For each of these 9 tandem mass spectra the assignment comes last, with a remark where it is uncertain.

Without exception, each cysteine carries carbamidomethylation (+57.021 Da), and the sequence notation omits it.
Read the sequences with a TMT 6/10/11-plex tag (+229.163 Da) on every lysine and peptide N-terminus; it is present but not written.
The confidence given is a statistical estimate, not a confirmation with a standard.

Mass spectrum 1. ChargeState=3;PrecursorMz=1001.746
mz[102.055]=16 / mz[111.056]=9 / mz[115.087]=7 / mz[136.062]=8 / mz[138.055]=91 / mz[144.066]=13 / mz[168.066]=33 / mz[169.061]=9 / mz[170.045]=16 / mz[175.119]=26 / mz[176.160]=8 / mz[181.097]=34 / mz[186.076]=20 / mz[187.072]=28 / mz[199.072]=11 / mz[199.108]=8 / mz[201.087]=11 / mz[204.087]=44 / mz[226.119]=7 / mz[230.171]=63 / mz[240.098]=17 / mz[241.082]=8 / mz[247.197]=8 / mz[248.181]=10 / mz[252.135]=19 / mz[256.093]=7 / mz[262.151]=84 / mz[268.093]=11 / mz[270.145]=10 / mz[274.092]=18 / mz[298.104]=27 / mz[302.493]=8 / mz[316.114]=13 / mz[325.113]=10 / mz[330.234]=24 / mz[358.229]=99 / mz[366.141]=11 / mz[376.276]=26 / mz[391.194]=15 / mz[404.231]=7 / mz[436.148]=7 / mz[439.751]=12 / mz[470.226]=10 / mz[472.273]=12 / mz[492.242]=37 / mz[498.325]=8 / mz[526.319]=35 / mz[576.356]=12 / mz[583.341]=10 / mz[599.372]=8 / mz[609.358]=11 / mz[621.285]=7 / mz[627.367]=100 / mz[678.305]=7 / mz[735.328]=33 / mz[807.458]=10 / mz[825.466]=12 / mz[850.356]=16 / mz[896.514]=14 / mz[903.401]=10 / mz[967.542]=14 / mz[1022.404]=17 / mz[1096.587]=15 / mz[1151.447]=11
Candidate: no reliable match
Measured neutral mass: 3002.216 Da

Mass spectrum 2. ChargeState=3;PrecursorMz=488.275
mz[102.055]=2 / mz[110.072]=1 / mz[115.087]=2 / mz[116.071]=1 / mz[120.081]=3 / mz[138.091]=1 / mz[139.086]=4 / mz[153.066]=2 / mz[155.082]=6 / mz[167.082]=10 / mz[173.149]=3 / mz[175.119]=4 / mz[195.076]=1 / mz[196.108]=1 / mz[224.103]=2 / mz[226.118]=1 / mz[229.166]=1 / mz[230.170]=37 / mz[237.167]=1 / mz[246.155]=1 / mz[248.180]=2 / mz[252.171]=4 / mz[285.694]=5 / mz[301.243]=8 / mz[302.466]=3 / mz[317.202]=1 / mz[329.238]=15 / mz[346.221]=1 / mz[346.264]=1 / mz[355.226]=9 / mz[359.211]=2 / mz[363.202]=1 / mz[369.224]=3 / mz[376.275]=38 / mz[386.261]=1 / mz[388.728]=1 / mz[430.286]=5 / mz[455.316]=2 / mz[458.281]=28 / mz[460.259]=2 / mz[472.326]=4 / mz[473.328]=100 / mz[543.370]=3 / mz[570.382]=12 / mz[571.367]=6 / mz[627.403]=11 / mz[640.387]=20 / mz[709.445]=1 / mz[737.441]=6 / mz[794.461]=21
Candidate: VELS(ph)PGPPK picked at isotope +1
P(correct): 99%
Backbone bonds with an ion: 7 of 8 | Measured neutral mass: 1461.803 Da (M+1 peak)
Interpreted peaks: y1 +K = 376.275, y2 +P = 473.328, y2++ = 237.167, y3 +P = 570.382, y3++ = 285.694, y4 +G = 627.403, b1 +V = 329.238, b2 +E = 458.281, b3 +L = 571.367, y2-H2O = 455.316, b4-H3PO4 = 640.387, b5-H3PO4 = 737.441, b6-H3PO4 = 794.461, a1 = 301.243, a2 = 430.286, a3 = 543.370, int. PG = 155.082, imm. E = 102.055, cleaved tag = 230.170

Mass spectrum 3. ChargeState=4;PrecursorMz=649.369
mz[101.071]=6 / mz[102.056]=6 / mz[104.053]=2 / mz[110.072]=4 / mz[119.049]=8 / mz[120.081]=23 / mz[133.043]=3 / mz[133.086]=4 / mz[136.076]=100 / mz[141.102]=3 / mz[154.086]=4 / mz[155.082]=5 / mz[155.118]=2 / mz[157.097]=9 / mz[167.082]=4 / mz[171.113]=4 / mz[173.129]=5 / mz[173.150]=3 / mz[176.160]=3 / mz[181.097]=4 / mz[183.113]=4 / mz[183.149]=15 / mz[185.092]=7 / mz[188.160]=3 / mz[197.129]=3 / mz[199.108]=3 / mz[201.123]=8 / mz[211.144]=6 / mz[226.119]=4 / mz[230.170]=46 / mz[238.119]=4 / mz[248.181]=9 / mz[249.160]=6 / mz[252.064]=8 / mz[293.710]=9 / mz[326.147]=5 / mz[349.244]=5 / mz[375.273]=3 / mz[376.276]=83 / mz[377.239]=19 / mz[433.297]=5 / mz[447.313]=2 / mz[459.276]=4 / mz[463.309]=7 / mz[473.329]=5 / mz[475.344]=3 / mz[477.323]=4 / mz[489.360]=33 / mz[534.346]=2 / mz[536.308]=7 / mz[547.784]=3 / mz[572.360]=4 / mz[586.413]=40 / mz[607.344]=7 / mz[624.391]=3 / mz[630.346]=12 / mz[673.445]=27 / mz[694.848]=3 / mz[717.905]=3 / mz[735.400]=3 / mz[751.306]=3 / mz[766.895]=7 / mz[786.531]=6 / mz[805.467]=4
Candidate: FPSS(ph)PLRIPGGNIYISPLK
P(correct): 80%
Next best: FPS(ph)SPLRIPGGNIYISPLK [20%]
Measured neutral mass: 2593.447 Da
Interpreted peaks for the first candidate: y1 +K = 376.276, y2 +L = 489.360, y3 +P = 586.413, y3++ = 293.710, y4 +S = 673.445, y5 +I = 786.531, b1 +F = 377.239, b7++ = 547.784, b12++ = 766.895, b4-H3PO4 = 630.346, b12-H3PO4++ = 717.905, a1 = 349.244, int. PG = 155.082, int. PS-CO = 157.097, int. PS-H2O = 167.082, int. IS-CO = 173.129, int. IS-H2O = 183.113, int. PL-CO = 183.149, int. PS = 185.092, int. IS = 201.123, int. PL = 211.144, int. PGGN = 326.147, imm. F = 120.081, imm. Y = 136.076, cleaved tag = 230.170

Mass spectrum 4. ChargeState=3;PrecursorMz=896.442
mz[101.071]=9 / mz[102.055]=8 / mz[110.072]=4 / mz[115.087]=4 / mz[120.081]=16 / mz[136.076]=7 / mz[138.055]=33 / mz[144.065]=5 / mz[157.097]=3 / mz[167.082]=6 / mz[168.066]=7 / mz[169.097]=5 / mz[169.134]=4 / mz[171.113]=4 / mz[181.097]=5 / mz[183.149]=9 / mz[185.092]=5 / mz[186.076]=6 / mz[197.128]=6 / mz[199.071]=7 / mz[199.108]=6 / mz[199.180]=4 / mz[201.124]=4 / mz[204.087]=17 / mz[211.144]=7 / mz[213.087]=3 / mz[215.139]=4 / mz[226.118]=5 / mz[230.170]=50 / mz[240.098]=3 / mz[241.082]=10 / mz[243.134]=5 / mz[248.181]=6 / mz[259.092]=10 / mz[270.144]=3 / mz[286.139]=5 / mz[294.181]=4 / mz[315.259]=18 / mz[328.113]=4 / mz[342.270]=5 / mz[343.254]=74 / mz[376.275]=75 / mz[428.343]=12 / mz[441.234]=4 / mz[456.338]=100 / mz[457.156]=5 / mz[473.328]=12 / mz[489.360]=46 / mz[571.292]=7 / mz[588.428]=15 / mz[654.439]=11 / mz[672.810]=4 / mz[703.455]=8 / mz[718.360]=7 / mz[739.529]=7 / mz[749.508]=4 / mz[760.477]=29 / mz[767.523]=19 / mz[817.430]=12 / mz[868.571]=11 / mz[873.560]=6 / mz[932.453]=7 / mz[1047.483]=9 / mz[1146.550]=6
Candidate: PEDFVDDVS(ph)EEELLGDVLK picked at isotope +1
P(correct): 99%
Backbone bonds with an ion: 12 of 18 | Measured neutral mass: 2686.304 Da (M+1 peak)
Interpreted peaks: y1 +K = 376.275, y2 +L = 489.360, y3 +V = 588.428, y4 +D = 703.455, y5 +G = 760.477, y6 +L = 873.560, b3 +PED = 571.292, b4 +F = 718.360, b5 +V = 817.430, b6 +D = 932.453, b7 +D = 1047.483, b8 +V = 1146.550, int. LGD = 286.139, imm. E = 102.055, imm. F = 120.081, cleaved tag = 230.170

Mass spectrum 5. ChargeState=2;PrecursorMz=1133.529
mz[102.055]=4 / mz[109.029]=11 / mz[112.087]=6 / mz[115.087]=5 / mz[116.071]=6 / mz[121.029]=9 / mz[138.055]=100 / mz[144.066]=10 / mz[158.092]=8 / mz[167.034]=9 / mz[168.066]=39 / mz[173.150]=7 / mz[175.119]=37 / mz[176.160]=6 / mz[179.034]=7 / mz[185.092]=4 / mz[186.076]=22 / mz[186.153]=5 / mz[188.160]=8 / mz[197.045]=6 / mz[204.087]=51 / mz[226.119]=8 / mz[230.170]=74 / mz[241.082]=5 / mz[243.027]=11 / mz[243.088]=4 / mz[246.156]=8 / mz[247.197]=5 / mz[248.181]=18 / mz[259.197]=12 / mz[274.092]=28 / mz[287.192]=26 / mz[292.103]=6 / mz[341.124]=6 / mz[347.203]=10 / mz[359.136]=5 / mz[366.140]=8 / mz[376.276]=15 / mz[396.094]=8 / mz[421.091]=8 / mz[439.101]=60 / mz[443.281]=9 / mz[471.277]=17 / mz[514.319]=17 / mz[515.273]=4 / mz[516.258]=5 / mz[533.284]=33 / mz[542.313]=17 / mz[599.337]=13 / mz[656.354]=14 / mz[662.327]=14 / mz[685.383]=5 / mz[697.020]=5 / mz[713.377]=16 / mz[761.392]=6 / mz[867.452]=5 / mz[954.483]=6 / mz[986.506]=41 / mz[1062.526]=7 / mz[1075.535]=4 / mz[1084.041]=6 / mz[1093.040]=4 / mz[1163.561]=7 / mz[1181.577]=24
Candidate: no reliable match
Measured neutral mass: 2265.043 Da

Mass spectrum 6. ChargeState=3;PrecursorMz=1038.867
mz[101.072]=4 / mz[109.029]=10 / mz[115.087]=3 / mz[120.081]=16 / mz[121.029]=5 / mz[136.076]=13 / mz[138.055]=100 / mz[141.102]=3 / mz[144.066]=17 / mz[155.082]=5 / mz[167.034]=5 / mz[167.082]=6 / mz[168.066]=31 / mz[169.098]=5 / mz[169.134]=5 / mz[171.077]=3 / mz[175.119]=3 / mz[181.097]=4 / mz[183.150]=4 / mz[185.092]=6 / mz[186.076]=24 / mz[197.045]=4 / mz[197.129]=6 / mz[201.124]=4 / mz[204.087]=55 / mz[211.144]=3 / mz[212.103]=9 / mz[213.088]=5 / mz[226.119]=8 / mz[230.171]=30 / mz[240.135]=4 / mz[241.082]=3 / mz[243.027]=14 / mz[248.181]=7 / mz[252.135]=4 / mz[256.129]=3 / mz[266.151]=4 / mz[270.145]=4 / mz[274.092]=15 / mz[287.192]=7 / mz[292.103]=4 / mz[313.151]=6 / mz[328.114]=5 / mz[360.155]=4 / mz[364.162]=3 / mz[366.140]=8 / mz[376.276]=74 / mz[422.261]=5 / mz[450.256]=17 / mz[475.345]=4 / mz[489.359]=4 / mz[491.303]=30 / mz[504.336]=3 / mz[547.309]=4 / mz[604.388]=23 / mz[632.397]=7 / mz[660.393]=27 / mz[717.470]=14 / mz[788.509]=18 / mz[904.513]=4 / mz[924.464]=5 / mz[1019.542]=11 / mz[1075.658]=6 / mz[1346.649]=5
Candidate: unknown
Measured neutral mass: 3113.579 Da

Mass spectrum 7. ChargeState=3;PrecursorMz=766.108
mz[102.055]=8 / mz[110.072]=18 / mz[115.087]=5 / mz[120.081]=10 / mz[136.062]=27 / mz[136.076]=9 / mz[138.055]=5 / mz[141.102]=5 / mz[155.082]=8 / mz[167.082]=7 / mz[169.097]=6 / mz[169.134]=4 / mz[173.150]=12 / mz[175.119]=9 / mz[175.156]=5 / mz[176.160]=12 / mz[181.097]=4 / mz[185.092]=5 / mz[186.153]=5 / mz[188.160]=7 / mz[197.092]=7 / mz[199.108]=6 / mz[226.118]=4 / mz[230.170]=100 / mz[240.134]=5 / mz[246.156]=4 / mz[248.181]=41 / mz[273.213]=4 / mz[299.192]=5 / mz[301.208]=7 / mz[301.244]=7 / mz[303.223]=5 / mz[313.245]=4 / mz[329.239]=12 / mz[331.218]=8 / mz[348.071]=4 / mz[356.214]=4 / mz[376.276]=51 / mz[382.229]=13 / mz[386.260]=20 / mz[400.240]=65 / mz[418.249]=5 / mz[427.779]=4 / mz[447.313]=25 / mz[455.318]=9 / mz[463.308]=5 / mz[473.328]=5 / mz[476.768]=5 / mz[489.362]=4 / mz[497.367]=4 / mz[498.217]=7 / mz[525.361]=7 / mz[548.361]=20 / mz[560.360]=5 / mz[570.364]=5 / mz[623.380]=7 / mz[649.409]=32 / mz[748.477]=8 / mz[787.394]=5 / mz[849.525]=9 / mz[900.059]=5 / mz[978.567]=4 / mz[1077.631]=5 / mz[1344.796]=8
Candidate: TS(ph)PKPAVVETVTTAK
P(correct): 98%
Backbone bonds with an ion: 11 of 14 | Measured neutral mass: 2295.302 Da
Interpreted peaks: y1 +K = 376.276, y2 +A = 447.313, y3 +T = 548.361, y4 +T = 649.409, y5 +V = 748.477, y6 +T = 849.525, y7 +E = 978.567, y8 +V = 1077.631, y11 +PAV = 1344.796, y13++ +PK = 900.059, b1 +T = 331.218, b2 +S(ph) = 498.217, b4++ +PK = 476.768, b2-H3PO4 = 400.240, b4-H3PO4++ = 427.779, a1 = 303.223, imm. E = 102.055, cleaved tag = 230.170

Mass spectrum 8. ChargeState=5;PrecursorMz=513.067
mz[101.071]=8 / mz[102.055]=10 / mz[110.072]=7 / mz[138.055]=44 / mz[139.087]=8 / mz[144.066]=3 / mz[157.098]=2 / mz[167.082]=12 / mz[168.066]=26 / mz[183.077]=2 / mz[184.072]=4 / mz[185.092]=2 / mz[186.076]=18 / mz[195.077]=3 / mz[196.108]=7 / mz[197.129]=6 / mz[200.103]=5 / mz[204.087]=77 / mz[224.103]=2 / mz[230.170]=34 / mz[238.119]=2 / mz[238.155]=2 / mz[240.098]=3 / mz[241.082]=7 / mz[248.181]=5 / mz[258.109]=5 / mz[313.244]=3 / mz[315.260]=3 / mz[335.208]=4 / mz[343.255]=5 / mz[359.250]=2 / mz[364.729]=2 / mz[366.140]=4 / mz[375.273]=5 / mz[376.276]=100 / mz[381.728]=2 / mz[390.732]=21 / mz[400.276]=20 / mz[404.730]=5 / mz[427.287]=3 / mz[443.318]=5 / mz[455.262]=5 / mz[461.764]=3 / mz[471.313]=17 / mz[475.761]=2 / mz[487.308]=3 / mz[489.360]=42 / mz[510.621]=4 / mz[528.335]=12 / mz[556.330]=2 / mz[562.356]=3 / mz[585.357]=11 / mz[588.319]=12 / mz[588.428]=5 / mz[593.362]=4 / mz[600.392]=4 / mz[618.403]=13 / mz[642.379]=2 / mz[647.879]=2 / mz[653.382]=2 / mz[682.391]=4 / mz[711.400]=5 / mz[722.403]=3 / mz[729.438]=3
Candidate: none found
Measured neutral mass: 2560.299 Da

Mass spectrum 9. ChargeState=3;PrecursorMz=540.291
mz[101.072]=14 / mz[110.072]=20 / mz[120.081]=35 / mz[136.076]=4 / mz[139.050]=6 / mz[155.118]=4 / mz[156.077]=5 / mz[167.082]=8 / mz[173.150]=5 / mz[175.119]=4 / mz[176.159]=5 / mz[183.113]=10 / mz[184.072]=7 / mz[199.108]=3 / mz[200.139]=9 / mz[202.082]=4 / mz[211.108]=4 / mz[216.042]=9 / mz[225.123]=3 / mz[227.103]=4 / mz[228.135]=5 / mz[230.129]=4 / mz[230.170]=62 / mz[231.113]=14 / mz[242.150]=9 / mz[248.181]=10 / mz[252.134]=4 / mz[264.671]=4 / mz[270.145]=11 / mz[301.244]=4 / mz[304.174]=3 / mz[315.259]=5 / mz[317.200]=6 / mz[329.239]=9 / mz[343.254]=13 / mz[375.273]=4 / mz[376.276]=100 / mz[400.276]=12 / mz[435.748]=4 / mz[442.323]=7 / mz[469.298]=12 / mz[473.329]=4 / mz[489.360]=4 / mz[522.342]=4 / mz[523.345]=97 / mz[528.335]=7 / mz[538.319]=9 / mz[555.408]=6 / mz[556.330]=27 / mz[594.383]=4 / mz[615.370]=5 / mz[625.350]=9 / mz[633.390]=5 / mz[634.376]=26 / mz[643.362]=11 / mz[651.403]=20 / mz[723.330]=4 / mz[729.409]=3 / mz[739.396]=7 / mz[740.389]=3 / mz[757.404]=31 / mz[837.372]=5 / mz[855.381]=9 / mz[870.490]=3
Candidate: LGS(ph)SSNLQFK
P(correct): 80%
Next best: LGSS(ph)SNLQFK [15%]
Measured neutral mass: 1617.851 Da
Interpreted peaks for the first candidate: y1 +K = 376.276, y2 +F = 523.345, y3 +Q = 651.403, b1 +L = 343.254, b2 +G = 400.276, b6 = 855.381, y3-H2O = 633.390, y3-NH3 = 634.376, b3-H3PO4 = 469.298, b4-H3PO4 = 556.330, b5-H3PO4 = 643.362, b5-H2O = 723.330, b6-H3PO4 = 757.404, b6-H2O = 837.372, b7-H3PO4 = 870.490, a1 = 315.259, int. SN-H2O = 184.072, int. NL-CO = 200.139, int. SN = 202.082, int. NL = 228.135, int. LQ = 242.150, imm. Q = 101.072, imm. F = 120.081, cleaved tag = 230.170

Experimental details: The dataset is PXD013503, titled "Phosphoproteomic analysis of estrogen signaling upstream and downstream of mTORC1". The sample under study is from Homo sapiens. These spectra were measured on Q Exactive.